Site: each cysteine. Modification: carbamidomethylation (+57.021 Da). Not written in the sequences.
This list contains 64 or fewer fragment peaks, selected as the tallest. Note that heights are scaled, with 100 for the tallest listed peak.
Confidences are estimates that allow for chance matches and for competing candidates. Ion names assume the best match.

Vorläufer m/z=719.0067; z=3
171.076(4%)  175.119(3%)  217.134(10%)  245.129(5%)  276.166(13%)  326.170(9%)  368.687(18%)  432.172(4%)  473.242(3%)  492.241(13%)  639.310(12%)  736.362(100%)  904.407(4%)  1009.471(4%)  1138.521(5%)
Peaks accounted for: 175.12: y1 +R; 276.17: y2 +T; 492.24: y4 +SE; 639.31: y5 +F; 736.36: y6 +P; 368.69: y6^2+; 1009.47: y8 +CI; 1138.52: y9 +E; 432.17: b5; 904.41: b9; 217.13: internal-PF-CO; 245.13: internal-PF; 326.17: internal-DPL; 473.24: internal-PLDF
Shortlist: {"GASTDPLDFIECIPFSETR": "99%"}
Modified residues: only the fixed ones
Theoretical neutral mass: 2153.9939 Da
Bonds covered: 9 of 18
Source protein: Soluble lytic murein transglycosylase SdpA (sdpA, A0A0H3C7P1)
Residues: 630-648
Taxon: Caulobacter vibrioides

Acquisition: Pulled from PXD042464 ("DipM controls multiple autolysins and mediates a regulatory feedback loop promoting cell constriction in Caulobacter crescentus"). Sample origin: Caulobacter vibrioides. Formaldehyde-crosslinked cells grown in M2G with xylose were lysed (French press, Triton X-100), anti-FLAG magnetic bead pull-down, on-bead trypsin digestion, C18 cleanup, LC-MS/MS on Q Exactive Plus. Conditions of this sample: strain: NA1000 derivative; material: cells; extract: anti-FLAG co-immunoprecipitation after formaldehyde crosslinking. The peptides come from proteins digested with trypsin. Instrument = Q Exactive Plus; fragmentation = HCD.